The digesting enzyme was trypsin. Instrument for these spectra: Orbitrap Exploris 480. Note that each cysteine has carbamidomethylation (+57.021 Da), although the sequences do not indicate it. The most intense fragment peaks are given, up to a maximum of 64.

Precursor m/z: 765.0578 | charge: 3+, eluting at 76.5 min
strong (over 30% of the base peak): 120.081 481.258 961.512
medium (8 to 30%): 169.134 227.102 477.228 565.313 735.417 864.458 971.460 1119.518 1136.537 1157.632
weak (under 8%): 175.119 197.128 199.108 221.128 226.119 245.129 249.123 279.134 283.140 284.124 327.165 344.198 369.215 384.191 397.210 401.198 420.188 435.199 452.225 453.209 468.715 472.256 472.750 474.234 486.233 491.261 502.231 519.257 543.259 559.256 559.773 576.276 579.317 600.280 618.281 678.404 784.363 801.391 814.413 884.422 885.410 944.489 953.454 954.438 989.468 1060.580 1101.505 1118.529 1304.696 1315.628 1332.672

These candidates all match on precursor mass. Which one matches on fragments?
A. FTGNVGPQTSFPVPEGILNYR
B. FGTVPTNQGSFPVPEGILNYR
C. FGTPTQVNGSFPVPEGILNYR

FTGNVGPQTSFPVPEGILNYR, option A. Matching b and y ions: 18 for A, 15 for B and 15 for C.

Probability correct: 0.99
Fragment matches: 120.081 = imm F, 169.134 = internal PV-CO, 175.119 = y1, 197.128 = internal PV, 199.108 = internal PE-CO, 221.128 = a2, 226.119 = internal PQ, 227.102 = internal PE, 245.129 = internal FP, 249.123 = b2, 283.140 = internal GPQ, 284.124 = internal PEG, 327.165 = internal PQT, 344.198 = internal FPV, 384.191 = internal GPQT, 397.210 = internal PEGI, 420.188 = b4, 435.199 = y3-NH3, 452.225 = y3, 472.256 = y8-H2O(2+), 472.750 = y8-NH3(2+), 481.258 = y8(2+), 491.261 = a5, 502.231 = b5-NH3, 519.257 = b5, 559.256 = b6-NH3, 565.313 = y4, 576.276 = b6, 579.317 = y10(2+), 735.417 = y6, 784.363 = b8-NH3, 801.391 = b8, 864.458 = y7, 884.422 = b9-H2O, 885.410 = b9-NH3, 944.489 = y8-NH3, 961.512 = y8, 971.460 = b10-H2O, 989.468 = b10, 1060.580 = y9, 1118.529 = b11-H2O, 1119.518 = b11-NH3, 1136.537 = b11, 1157.632 = y10, 1304.696 = y11, 1315.628 = b13-NH3